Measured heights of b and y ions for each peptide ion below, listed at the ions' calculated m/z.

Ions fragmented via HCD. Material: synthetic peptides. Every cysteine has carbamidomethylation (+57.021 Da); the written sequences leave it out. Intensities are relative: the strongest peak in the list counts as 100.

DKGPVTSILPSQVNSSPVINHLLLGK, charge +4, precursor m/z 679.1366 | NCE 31
mz:147.113; ab:36; id:y1
mz:204.134; ab:54; id:y2
mz:244.129; ab:12; id:b2
mz:301.151; ab:8; id:b3
mz:317.218; ab:42; id:y3
mz:397.748; ab:5; id:y7^2
mz:430.302; ab:29; id:y4
mz:454.290; ab:8; id:y8^2
mz:456.263; ab:6; id:b9^2
mz:497.272; ab:12; id:b5
mz:543.386; ab:17; id:y5
mz:548.306; ab:4; id:b11^2
mz:552.350; ab:50; id:y10^2
mz:595.866; ab:23; id:y11^2
mz:598.320; ab:23; id:b6
mz:601.676; ab:44; id:y17^3
mz:639.370; ab:28; id:y18^3
mz:639.382; ab:28; id:y12^2
mz:685.352; ab:61; id:b7
mz:696.404; ab:34; id:y13^2
mz:745.938; ab:18; id:y14^2
mz:762.407; ab:11; id:b15^2
mz:794.488; ab:39; id:y7
mz:798.436; ab:100; id:b8
mz:809.967; ab:7; id:y15^2
mz:853.483; ab:18; id:y16^2
mz:854.449; ab:8; id:b17^2
mz:902.010; ab:60; id:y17^2
mz:911.520; ab:65; id:b9
mz:1006.641; ab:9; id:y9
mz:1103.693; ab:63; id:y10
mz:1190.726; ab:20; id:y11
mz:1277.758; ab:15; id:y12

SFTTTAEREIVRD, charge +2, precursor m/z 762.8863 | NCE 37
mz:235.108; ab:100; id:b2
mz:290.146; ab:22; id:y2
mz:336.155; ab:29; id:b3
mz:394.225; ab:27; id:y6^2
mz:502.298; ab:28; id:y4
mz:631.341; ab:23; id:y5
mz:696.367; ab:48; id:b12^2
mz:1023.474; ab:18; id:b9

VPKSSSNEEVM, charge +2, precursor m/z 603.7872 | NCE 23
mz:150.058; ab:26; id:y1
mz:197.128; ab:3; id:b2
mz:249.127; ab:28; id:y2
mz:325.223; ab:2; id:b3
mz:378.169; ab:2; id:y3
mz:415.206; ab:3; id:b8^2
mz:479.727; ab:67; id:b9^2
mz:529.262; ab:100; id:b10^2
mz:554.253; ab:26; id:y10^2
mz:700.362; ab:3; id:b7
mz:829.405; ab:9; id:b8
mz:958.448; ab:76; id:b9
mz:1010.446; ab:4; id:y9
mz:1057.516; ab:38; id:b10
mz:1107.499; ab:4; id:y10

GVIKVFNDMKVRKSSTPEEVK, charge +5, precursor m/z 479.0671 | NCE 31
mz:147.113; ab:100; id:y1
mz:157.097; ab:40; id:b2
mz:246.181; ab:64; id:y2
mz:270.181; ab:10; id:b3
mz:301.163; ab:64; id:y5^2
mz:375.224; ab:19; id:y3
mz:398.276; ab:3; id:b4
mz:463.267; ab:5; id:b12^3
mz:463.268; ab:5; id:y12^3
mz:497.345; ab:15; id:b5
mz:504.266; ab:29; id:y4
mz:506.948; ab:22; id:y13^3
mz:545.291; ab:10; id:y14^3
mz:563.987; ab:5; id:b15^3
mz:583.305; ab:20; id:y15^3
mz:597.670; ab:27; id:b16^3
mz:601.319; ab:47; id:y5
mz:630.351; ab:15; id:y11^2
mz:632.328; ab:26; id:y16^3
mz:665.351; ab:47; id:y17^3
mz:694.398; ab:12; id:b12^2
mz:694.399; ab:12; id:y12^2
mz:702.367; ab:14; id:y6
mz:708.049; ab:25; id:y18^3
mz:759.919; ab:6; id:y13^2
mz:817.433; ab:7; id:y14^2
mz:874.454; ab:17; id:y15^2
mz:947.988; ab:13; id:y16^2

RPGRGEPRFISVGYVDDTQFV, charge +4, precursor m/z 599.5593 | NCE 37
mz:118.086; ab:8; id:y1
mz:254.161; ab:3; id:b2
mz:262.656; ab:2; id:b5^2
mz:265.155; ab:30; id:y2
mz:311.183; ab:2; id:b3
mz:327.178; ab:13; id:b6^2
mz:418.567; ab:2; id:b11^3
mz:451.590; ab:3; id:b12^3
mz:470.597; ab:16; id:b13^3
mz:524.951; ab:50; id:b14^3
mz:557.974; ab:21; id:b15^3
mz:596.316; ab:65; id:b16^3
mz:634.659; ab:100; id:b17^3
mz:653.348; ab:6; id:b6
mz:668.341; ab:14; id:b18^3
mz:676.881; ab:3; id:b12^2
mz:705.392; ab:26; id:b13^2
mz:711.027; ab:10; id:b19^3
mz:786.923; ab:30; id:b14^2
mz:836.458; ab:8; id:b15^2
mz:893.971; ab:12; id:b16^2
mz:951.484; ab:9; id:b17^2

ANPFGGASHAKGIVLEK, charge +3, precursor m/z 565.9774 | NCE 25
mz:147.113; ab:8; id:y1
mz:186.087; ab:24; id:b2
mz:276.155; ab:2; id:y2
mz:283.140; ab:2; id:b3
mz:389.239; ab:1; id:y3
mz:430.208; ab:2; id:b4
mz:488.308; ab:1; id:y4
mz:497.806; ab:1; id:y9^2
mz:541.322; ab:1; id:y10^2
mz:576.840; ab:1; id:y11^2
mz:605.351; ab:6; id:y12^2
mz:633.862; ab:56; id:y13^2
mz:658.413; ab:2; id:y6
mz:707.396; ab:29; id:y14^2
mz:755.922; ab:100; id:y15^2
mz:775.410; ab:1; id:b16^2
mz:786.508; ab:1; id:y7
mz:857.545; ab:1; id:y8

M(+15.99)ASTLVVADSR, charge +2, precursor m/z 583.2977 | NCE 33
mz:175.119; ab:6; id:y1
mz:219.080; ab:96; id:b2
mz:262.151; ab:100; id:y2
mz:306.112; ab:15; id:b3
mz:323.680; ab:1; id:y6^2
mz:377.178; ab:10; id:y3
mz:407.159; ab:5; id:b4
mz:448.215; ab:33; id:y4
mz:520.244; ab:6; id:b5
mz:547.283; ab:79; id:y5
mz:619.312; ab:4; id:b6
mz:646.352; ab:90; id:y6
mz:718.380; ab:1; id:b7
mz:759.436; ab:47; id:y7
mz:860.484; ab:61; id:y8
mz:947.516; ab:87; id:y9
mz:1018.553; ab:18; id:y10

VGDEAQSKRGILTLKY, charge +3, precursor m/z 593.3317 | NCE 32
mz:157.097; ab:27; id:b2
mz:182.081; ab:43; id:y1
mz:272.124; ab:22; id:b3
mz:310.176; ab:47; id:y2
mz:401.167; ab:8; id:b4
mz:408.198; ab:1; id:b8^2
mz:423.260; ab:7; id:y3
mz:472.204; ab:4; id:b5
mz:482.303; ab:2; id:y8^2
mz:486.249; ab:2; id:b9^2
mz:524.308; ab:4; id:y4
mz:546.350; ab:1; id:y9^2
mz:571.302; ab:4; id:b11^2
mz:589.866; ab:7; id:y10^2
mz:627.844; ab:6; id:b12^2
mz:637.392; ab:2; id:y5
mz:653.896; ab:8; id:y11^2
mz:678.367; ab:11; id:b13^2
mz:689.414; ab:21; id:y12^2
mz:734.910; ab:18; id:b14^2
mz:753.936; ab:20; id:y13^2
mz:798.957; ab:13; id:b15^2
mz:807.497; ab:1; id:y7
mz:811.449; ab:27; id:y14^2
mz:839.960; ab:100; id:y15^2
mz:963.599; ab:2; id:y8
mz:1178.726; ab:1; id:y10
mz:1254.680; ab:1; id:b12
mz:1355.728; ab:1; id:b13

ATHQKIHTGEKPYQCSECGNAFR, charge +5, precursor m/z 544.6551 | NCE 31
mz:173.092; ab:7; id:b2
mz:175.119; ab:39; id:y1
mz:254.137; ab:4; id:y4^2
mz:310.151; ab:9; id:b3
mz:322.187; ab:57; id:y2
mz:362.663; ab:10; id:y6^2
mz:393.224; ab:99; id:y3
mz:408.727; ab:15; id:b7^2
mz:438.210; ab:5; id:b4
mz:459.251; ab:12; id:b8^2
mz:507.267; ab:56; id:y4
mz:540.615; ab:11; id:b14^3
mz:552.283; ab:7; id:b10^2
mz:564.289; ab:100; id:y5
mz:593.958; ab:20; id:b15^3
mz:616.331; ab:10; id:b11^2
mz:622.969; ab:36; id:b16^3
mz:665.983; ab:45; id:b17^3
mz:679.389; ab:20; id:b6
mz:719.326; ab:8; id:b18^3
mz:724.320; ab:37; id:y6
mz:810.418; ab:12; id:b14^2

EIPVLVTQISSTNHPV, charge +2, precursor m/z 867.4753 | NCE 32
mz:215.139; ab:75; id:y2
mz:243.134; ab:15; id:b2
mz:340.187; ab:12; id:b3
mz:352.198; ab:14; id:y3
mz:466.241; ab:9; id:y4
mz:552.339; ab:8; id:b5
mz:567.289; ab:5; id:y5
mz:654.321; ab:10; id:y6
mz:741.353; ab:45; id:y7
mz:746.412; ab:22; id:y14^2
mz:854.437; ab:35; id:y8
mz:880.514; ab:9; id:b8
mz:982.495; ab:17; id:y9
mz:1083.543; ab:100; id:y10
mz:1182.611; ab:71; id:y11
mz:1295.695; ab:47; id:y12
mz:1394.764; ab:9; id:y13
mz:1491.817; ab:15; id:y14

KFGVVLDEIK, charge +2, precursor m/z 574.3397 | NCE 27
mz:147.113; ab:52; id:y1
mz:260.197; ab:61; id:y2
mz:276.171; ab:21; id:b2
mz:389.239; ab:14; id:y3
mz:432.261; ab:9; id:b4
mz:504.266; ab:10; id:y4
mz:531.329; ab:7; id:b5
mz:617.350; ab:17; id:y5
mz:716.419; ab:34; id:y6
mz:759.440; ab:18; id:b7
mz:815.487; ab:7; id:y7
mz:872.509; ab:88; id:y8
mz:888.483; ab:58; id:b8
mz:1001.567; ab:24; id:b9
mz:1019.577; ab:100; id:y9

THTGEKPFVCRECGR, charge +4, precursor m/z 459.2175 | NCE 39
mz:175.119; ab:17; id:y1
mz:232.140; ab:3; id:y2
mz:239.114; ab:55; id:b2
mz:333.175; ab:3; id:b9^3
mz:339.161; ab:3; id:y5^2
mz:340.162; ab:6; id:b3
mz:376.190; ab:1; id:b7^2
mz:392.171; ab:7; id:y3
mz:394.183; ab:5; id:y9^3
mz:397.183; ab:4; id:b4
mz:419.176; ab:10; id:y6^2
mz:468.711; ab:30; id:y7^2
mz:521.214; ab:6; id:y4
mz:526.226; ab:5; id:b5
mz:542.245; ab:60; id:y8^2
mz:590.771; ab:100; id:y9^2
mz:654.321; ab:1; id:b6
mz:654.819; ab:7; id:y10^2
mz:677.315; ab:1; id:y5
mz:719.340; ab:3; id:y11^2
mz:747.851; ab:4; id:y12^2
mz:798.375; ab:3; id:y13^2

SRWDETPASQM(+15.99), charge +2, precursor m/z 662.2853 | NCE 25
mz:166.053; ab:46; id:y1
mz:244.140; ab:3; id:b2
mz:294.112; ab:19; id:y2
mz:381.144; ab:28; id:y3
mz:388.172; ab:1; id:b6^2
mz:430.220; ab:2; id:b3
mz:436.698; ab:3; id:b7^2
mz:452.181; ab:3; id:y4
mz:472.217; ab:6; id:b8^2
mz:515.733; ab:5; id:b9^2
mz:545.247; ab:7; id:b4
mz:549.234; ab:74; id:y5
mz:579.762; ab:3; id:b10^2
mz:650.281; ab:12; id:y6
mz:674.289; ab:22; id:b5
mz:775.337; ab:100; id:b6
mz:779.324; ab:1; id:y7
mz:872.390; ab:1; id:b7
mz:894.351; ab:1; id:y8
mz:943.427; ab:62; id:b8
mz:1030.459; ab:37; id:b9
mz:1080.430; ab:2; id:y9
mz:1158.517; ab:42; id:b10